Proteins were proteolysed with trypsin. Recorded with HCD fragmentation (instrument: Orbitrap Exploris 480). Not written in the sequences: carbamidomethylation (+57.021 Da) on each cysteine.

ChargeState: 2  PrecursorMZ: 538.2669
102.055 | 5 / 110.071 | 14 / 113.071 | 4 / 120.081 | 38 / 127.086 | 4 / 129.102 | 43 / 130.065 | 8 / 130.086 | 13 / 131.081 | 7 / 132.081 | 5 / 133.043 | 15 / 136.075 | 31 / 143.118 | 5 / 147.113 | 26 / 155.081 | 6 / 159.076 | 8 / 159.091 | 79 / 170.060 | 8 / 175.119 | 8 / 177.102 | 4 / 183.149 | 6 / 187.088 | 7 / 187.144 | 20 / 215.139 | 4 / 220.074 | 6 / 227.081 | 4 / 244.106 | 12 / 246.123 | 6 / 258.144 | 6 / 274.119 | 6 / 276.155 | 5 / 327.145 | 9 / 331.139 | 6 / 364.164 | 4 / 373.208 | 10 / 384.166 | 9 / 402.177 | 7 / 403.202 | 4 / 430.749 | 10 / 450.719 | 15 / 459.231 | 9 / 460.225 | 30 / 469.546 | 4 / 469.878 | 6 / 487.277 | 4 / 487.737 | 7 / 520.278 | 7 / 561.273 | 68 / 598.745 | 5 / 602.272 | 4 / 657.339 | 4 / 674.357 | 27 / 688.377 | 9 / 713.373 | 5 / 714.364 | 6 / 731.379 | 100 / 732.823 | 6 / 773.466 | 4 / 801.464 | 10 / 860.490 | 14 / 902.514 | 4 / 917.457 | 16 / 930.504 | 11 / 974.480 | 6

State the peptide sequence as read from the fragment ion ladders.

The precursor has m/z 538.2669 and charge 2+, which gives a neutral mass of 1074.519 Da.

Take water plus a proton (19.018) as the start and read the y series from the C-terminus:
y1 175.119: +156.101 = R
y3 403.202: +228.083 = a gap, perhaps M + P, or N + N
y4 460.225: +57.023 = G
y5 561.273: +101.048 = T
y6 674.357: +113.084 = L/I
y7 731.379: +57.022 = G
y8 917.457: +186.078 = W
The gap from the last y ion to the whole peptide (MH+) is 158.07, which corresponds to a gap, perhaps A + S, or G + T

The b ladder begins at 1.007 (a proton) and is read from the N-terminus:
b2 159.076: +158.069 = a gap, perhaps A + S, or G + T
b4 402.177: +243.101 = a gap, perhaps D + Q, or E + N, or G + W

These singly charged ions give only part of the sequence: (158.069 Da)WGLTG(228.083 Da)R. I and L are not distinguished.

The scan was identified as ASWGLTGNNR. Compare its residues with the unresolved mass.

AS accounts for the 158.069 gap (calc. 158.069).
NN accounts for the 228.083 gap (calc. 228.086).
Total: 1074.521 Da calculated, 1074.519 Da from the precursor.

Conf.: 0.99
Annotation: {"131.081": "a(2)", "159.076": "b(2)", "159.091": "imm(W)", "175.119": "y(1)", "187.144": "internal LT-CO", "215.139": "internal LT", "244.106": "internal WG", "246.123": "internal SW-CO", "274.119": "internal SW", "327.145": "b(3)-H2O", "331.139": "internal SWG", "384.166": "b(4)-H2O", "402.177": "b(4)", "403.202": "y(3)", "450.719": "y(8)-NH3(2+)", "459.231": "y(8)(2+)", "460.225": "y(4)", "561.273": "y(5)", "674.357": "y(6)", "713.373": "y(7)-H2O", "731.379": "y(7)", "917.457": "y(8)"}